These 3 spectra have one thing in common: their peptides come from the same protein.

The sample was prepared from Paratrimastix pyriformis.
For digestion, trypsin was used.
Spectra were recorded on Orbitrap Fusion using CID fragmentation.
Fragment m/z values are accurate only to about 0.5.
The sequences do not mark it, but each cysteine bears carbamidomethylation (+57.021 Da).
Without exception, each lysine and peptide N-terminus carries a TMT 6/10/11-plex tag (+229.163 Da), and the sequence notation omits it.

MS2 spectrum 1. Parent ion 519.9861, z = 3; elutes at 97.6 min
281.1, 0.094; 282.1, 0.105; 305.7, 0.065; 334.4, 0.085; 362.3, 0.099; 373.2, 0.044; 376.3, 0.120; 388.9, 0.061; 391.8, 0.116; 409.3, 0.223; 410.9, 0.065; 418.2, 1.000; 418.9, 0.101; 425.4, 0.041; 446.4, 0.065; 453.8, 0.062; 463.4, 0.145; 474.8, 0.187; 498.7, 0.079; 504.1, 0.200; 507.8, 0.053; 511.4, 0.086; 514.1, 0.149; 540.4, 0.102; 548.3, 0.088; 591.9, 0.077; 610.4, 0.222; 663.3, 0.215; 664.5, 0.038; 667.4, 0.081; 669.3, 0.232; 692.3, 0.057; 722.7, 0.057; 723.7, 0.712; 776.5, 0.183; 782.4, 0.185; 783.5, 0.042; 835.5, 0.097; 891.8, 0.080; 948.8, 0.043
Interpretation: PIAVLPAGM(ox)SK, probability 0.99
Fragment assignments:
334.4: y4++
362.3: b5++
376.3: y1
409.3: y6-H2O++
410.9: b6++
418.2: y6++
463.4: y2
474.8: y7++ or b8++
511.4: b3
514.1: precursor-H2O+++
548.3: b9++
591.9: b10++
610.4: y3
667.4: y4
723.7: b5
835.5: y6

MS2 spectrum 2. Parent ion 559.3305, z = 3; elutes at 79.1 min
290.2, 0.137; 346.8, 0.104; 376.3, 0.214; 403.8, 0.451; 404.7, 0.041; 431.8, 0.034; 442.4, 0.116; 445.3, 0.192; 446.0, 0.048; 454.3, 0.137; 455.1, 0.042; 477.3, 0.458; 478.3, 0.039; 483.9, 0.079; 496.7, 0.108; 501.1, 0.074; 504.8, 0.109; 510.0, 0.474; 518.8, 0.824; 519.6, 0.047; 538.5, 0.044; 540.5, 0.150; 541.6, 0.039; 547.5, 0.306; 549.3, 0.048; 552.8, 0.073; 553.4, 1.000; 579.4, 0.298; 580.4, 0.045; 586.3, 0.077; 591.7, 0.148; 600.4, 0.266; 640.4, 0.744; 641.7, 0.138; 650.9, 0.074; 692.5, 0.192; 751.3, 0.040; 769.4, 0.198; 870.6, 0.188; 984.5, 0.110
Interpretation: LVHINTEYTK, probability 0.99
Fragment assignments:
290.2: b3++
346.8: b4++
376.3: y1
403.8: b5++
442.4: b2
445.3: b6-H2O++ or y9+++
454.3: b6++
477.3: y2
478.3: y2 isotope
483.9: y6-H2O++
510.0: b7-H2O++
518.8: b7++
540.5: y7-H2O++
549.3: y7++
553.4: precursor-H2O+++
579.4: b3
580.4: b3 isotope
600.4: b8++
640.4: y3
650.9: b9++
692.5: b4
751.3: y4-H2O
769.4: y4
870.6: y5
984.5: y6

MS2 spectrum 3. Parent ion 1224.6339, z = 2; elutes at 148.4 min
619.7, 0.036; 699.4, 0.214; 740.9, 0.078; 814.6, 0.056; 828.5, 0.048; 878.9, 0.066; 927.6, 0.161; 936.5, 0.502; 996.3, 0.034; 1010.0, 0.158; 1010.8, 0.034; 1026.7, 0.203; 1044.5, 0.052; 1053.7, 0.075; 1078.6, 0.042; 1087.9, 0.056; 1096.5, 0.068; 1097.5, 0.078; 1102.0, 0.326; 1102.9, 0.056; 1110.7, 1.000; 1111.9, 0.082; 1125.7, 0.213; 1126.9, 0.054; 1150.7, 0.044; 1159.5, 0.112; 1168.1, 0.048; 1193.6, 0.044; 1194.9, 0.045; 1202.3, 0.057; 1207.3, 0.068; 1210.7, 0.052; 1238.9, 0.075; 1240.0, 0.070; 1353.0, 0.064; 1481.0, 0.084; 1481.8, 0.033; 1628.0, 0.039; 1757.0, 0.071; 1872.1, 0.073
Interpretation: TRPDEVVVLNQFEDFSNPL, probability 0.99
Fragment assignments:
699.4: b4
814.6: b12++
828.5: b5
927.6: b6
936.5: b14++
1010.0: b15++
1026.7: b7
1053.7: b16++
1078.6: y9-H2O
1096.5: y9
1110.7: b17++
1125.7: b8
1126.9: b8 isotope
1159.5: b18++
1193.6: y10-NH3
1210.7: y10
1238.9: b9
1240.0: b9 isotope
1353.0: b10
1481.0: b11
1481.8: b11 isotope
1628.0: b12
1757.0: b13
1872.1: b14

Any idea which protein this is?
Trehalase (PAPYR_6111, A0ABQ8UFV5).

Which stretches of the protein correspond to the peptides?
PIAVLPAGMSK (728-738), TRPDEVVVLNQFEDFSNPL (774-792), LVHINTEYTK (989-998).

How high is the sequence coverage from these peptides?
The peptides cover 40 of the 1071 residues, i.e. 4%.